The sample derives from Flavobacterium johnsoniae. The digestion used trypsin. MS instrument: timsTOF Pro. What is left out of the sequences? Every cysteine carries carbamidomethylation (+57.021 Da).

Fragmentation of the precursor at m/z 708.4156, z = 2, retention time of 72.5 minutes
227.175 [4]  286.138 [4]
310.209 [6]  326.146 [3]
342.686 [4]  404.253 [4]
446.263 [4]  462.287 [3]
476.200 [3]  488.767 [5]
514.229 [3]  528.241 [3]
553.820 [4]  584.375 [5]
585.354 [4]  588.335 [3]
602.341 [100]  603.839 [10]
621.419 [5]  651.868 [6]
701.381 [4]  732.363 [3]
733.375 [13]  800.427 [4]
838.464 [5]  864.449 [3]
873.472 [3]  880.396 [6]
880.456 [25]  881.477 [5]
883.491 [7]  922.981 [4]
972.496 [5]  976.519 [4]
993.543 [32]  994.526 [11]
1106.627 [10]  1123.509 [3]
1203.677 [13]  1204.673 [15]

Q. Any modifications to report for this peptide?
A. None.

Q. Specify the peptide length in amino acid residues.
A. The peptide has 13 residues.

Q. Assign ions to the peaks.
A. {"IL internal": 227.18, "b3": 310.21, "y4": 404.25, "y9-NH3^2": 488.77, "y10^2": 553.82, "y11^2": 602.34, "y12^2": 651.87, "y7": 733.38, "y8": 880.46, "y9-NH3": 976.52, "y9": 993.54, "y10": 1106.63, "y11": 1203.68, "y11 isotope": 1204.67}

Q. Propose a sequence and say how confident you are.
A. IVPILFNNTVTGK
Estimated confidence: 0.99

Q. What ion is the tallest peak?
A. Ion y11^2 is the peak at m/z 602.341: the last 11 residues (PILFNNTVTGK), charge 2+.

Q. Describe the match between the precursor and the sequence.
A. The error is -1.2 ppm relative to the theoretical m/z of 708.4165.

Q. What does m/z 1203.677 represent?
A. Ion: y11. m/z: 1203.677. Corresponds to the last 11 residues (PILFNNTVTGK), charge 1+.